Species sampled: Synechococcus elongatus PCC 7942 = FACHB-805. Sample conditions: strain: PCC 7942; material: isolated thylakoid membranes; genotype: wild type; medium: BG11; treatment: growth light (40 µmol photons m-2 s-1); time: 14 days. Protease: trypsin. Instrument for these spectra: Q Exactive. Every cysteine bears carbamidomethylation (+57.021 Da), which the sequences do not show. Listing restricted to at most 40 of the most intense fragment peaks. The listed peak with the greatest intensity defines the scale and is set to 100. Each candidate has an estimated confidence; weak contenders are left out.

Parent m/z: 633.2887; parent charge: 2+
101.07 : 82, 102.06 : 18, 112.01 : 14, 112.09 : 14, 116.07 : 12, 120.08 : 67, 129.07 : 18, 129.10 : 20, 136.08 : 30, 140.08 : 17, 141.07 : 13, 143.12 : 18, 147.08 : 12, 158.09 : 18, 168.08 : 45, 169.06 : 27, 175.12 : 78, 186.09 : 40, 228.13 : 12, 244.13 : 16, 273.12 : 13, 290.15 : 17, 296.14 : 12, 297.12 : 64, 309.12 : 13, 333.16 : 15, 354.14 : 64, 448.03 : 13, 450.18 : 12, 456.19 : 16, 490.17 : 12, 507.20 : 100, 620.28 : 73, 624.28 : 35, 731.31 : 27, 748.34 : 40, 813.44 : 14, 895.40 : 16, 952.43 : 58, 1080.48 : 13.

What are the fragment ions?
507.20 → y4
101.07 → a1
175.12 → y1
620.28 → y5
120.08 → F immonium
297.12 → b3-NH3
354.14 → b4-NH3
952.43 → y8
168.08 → b2-H2O
186.09 → b2
748.34 → y6
624.28 → parent-H2O++
169.06 → b2-NH3
731.31 → y6-NH3
158.09 → a2
290.15 → y2
895.40 → y7
333.16 → internal-QGF
112.09 → R-NH3 immonium
1080.48 → y9
273.12 → y2-NH3
490.17 → y4-NH3
450.18 → y3
296.14 → b3-H2O

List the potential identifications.
QGQGFQLGCDR
Estimated confidence: 0.99

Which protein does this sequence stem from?
4-diphosphocytidyl-2-C-methyl-D-erythritol kinase (ispE, Q31RH7), residues 48 to 58.

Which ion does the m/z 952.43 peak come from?
m/z 952.43 is identified as y8, representing the last 8 residues (GFQLGCDR), charge 1+.

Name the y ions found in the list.
y1, y2, y3, y4, y5, y6, y7, y8 and y9.

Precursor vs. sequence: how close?
A theoretical m/z of 633.2882 puts the error at +0.8 ppm.